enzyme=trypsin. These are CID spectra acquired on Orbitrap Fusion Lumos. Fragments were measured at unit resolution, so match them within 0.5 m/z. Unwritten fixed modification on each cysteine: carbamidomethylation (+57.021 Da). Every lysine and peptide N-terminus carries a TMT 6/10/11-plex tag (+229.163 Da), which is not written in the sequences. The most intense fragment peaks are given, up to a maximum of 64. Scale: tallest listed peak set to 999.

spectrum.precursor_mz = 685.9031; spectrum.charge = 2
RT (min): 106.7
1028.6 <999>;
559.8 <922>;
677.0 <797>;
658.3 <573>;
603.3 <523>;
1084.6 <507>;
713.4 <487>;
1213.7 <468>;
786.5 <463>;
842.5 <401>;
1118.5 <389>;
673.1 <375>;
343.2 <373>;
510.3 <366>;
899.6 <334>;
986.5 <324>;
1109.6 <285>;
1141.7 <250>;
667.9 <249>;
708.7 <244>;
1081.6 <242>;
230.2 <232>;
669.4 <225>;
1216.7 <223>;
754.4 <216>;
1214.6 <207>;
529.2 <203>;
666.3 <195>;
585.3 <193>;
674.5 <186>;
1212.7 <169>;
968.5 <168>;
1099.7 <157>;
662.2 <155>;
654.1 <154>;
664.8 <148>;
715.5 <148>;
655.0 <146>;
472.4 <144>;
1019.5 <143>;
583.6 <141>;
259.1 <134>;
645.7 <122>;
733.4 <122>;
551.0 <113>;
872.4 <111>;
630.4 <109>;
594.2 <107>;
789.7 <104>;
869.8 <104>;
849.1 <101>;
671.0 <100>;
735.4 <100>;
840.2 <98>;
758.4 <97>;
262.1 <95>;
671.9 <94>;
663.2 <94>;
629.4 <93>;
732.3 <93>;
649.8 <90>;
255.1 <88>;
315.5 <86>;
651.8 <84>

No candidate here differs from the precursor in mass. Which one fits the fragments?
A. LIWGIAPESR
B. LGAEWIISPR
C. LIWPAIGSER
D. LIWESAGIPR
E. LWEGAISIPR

E.

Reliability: high, 99%
Identified fragments:
- y2-NH3, 255.1
- b1, 343.2
- y4, 472.4
- b2, 529.2
- y5, 585.3
- a3, 630.4
- b3, 658.3
- p-H2O 2+, 677.0
- y7, 713.4
- b4, 715.5
- a5, 758.4
- b5, 786.5
- y8, 842.5
- b6, 899.6
- b7-H2O, 968.5
- b7, 986.5
- y9, 1028.6
- b8-H2O, 1081.6
- b8, 1099.7